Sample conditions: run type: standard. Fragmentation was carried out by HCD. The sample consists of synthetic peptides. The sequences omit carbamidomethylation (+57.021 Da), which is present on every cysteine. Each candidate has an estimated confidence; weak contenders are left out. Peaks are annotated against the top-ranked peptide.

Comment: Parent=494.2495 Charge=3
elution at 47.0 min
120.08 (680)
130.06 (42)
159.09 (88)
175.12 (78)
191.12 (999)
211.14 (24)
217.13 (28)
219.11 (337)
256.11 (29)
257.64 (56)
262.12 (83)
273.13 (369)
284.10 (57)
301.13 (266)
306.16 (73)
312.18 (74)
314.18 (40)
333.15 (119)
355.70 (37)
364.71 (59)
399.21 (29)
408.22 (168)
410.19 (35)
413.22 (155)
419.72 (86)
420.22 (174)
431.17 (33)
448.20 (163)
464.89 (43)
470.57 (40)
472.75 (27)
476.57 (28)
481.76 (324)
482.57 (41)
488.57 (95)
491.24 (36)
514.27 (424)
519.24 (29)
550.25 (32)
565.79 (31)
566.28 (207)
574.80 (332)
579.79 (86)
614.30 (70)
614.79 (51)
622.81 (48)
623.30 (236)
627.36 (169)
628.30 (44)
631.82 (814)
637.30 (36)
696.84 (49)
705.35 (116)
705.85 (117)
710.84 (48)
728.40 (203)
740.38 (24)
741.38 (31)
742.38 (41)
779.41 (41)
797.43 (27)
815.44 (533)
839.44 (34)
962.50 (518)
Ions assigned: 175.12 = y1, 312.18 = y2, 413.22 = y3, 514.27 = y4, 257.64 = y4^2, 627.36 = y5, 314.18 = y5^2, 728.40 = y6, 364.71 = y6^2, 815.44 = y7, 408.22 = y7^2, 962.50 = y8, 481.76 = y8^2, 574.80 = y9^2, 631.82 = y10^2, 705.35 = y11^2, 470.57 = y11^3, 219.11 = b2, 333.15 = b3, 519.24 = b4, 355.70 = y6-H2O^2, 797.43 = y7-H2O, 399.21 = y7-H2O^2, 472.75 = y8-H2O^2, 565.79 = y9-H2O^2, 566.28 = y9-NH3^2, 622.81 = y10-H2O^2, 623.30 = y10-NH3^2, 696.84 = y11-NH3^2, 191.12 = a2, 491.24 = a4, 488.57 = precursor-NH3^3, 262.12 = int(FN), 273.13 = int(NW-CO), 301.13 = int(NW), 448.20 = int(FNW), 120.08 = immonium F, 159.09 = immonium W, 705.85 = y11^2 M+1
Candidate: AFNWFSTLTTHR (99%)
Modifications: none; Chemical formula: C69H97N19O18; Monoisotopic mass: 1479.7259 Da; Bonds covered: 11 of 11; Neutral mass: 1479.727 Da